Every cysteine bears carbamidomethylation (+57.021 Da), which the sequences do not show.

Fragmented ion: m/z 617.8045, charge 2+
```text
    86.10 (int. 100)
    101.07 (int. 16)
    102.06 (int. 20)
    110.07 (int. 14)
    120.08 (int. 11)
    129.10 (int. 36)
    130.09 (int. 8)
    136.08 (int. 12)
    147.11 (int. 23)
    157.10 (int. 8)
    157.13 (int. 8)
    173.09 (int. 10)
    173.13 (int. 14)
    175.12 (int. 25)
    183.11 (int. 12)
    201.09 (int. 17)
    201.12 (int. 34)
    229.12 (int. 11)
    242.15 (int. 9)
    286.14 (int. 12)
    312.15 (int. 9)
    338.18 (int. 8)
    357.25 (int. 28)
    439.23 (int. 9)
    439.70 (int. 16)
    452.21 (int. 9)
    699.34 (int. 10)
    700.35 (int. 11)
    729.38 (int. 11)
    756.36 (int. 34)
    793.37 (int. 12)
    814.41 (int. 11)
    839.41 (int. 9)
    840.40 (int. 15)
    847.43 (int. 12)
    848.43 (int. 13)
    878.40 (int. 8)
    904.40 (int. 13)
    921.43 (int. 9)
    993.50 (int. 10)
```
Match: EAIQLM(+15.99)AEADK (prob. 0.90)
PTMs: oxidation on M6
Elemental formula: C51H87N13O20S
Matched intensity: 48%
Precursor neutral mass: 1233.594 Da
Residues whose order the peaks leave open: E1-A2, L5-D10
Assigned peaks:
mz,ion
86.10,imm L/I
101.07,imm Q
102.06,a1
129.10,y1-H2O
130.09,y1-NH3
147.11,y1
173.09,a2
201.09,b2
452.21,y8-H2O^2
729.38,y7-CH4SO
756.36,b7-NH3
793.37,y7
904.40,y8-NH3
921.43,y8

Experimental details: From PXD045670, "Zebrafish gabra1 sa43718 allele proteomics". Sample species: Danio rerio. TCA precipitation, PreOmics iST tryptic digestion, C18 nanoLC (180 min gradient), Q Exactive Plus DDA top10 positive mode, label-free spectral counts. Sample details: material: whole brain homogenate. The peptides come from proteins digested with trypsin.